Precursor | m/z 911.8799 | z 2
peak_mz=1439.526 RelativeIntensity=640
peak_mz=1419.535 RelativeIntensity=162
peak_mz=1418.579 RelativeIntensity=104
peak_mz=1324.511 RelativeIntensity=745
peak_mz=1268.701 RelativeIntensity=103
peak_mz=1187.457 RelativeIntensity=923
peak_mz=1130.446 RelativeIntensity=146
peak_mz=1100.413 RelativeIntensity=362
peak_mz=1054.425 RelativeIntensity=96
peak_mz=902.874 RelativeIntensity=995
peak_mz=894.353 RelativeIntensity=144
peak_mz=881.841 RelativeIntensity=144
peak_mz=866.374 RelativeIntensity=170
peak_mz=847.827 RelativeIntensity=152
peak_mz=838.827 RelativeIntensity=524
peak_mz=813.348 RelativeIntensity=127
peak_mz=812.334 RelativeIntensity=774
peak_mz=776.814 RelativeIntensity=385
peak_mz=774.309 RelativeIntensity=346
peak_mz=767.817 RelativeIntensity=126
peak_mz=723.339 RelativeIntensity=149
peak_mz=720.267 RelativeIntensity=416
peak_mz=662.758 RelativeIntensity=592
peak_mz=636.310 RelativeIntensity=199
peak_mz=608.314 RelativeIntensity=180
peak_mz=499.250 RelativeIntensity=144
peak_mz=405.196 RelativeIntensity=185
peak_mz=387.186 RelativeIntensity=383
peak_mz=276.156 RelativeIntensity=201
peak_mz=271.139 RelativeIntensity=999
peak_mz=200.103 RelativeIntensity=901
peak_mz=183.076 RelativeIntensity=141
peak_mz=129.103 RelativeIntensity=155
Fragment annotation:
* 276.156 = y2+
* 405.196 = y3+
* 1100.413 = y8+
* 1187.457 = y9+
* 1324.511 = y10+
* 662.758 = y10++
* 1439.526 = y11+
* 720.267 = y11++
* 776.814 = y12++
* 812.334 = y13++
* 200.103 = b2+
* 271.139 = b3+
* 499.250 = b5+
* 636.310 = b6+
* 723.339 = b7+
* 1130.446 = b10+
* 1418.579 = b12+
* 774.309 = b13++
* 838.827 = b14++
* 129.103 = y1-H2O+
* 387.186 = y3-H2O+
* 767.817 = y12-H2O++
* 183.076 = b2-NH3+
* 608.314 = a6+
* 902.874 = precursor-H2O++
Possible peptides: {"AQALDHSC[Carbamidomethyl]SC[Carbamidomethyl]C[Carbamidomethyl]KEEK": "firm"}
Calculated monoisotopic mass: 1821.7444 Da | Error: +0.5 ppm | Intensity explained: 91% | Cleavages seen: 10 of 14 | Taxon: Homo sapiens | Precursor neutral mass: 1821.745 Da

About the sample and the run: Digest: trypsin.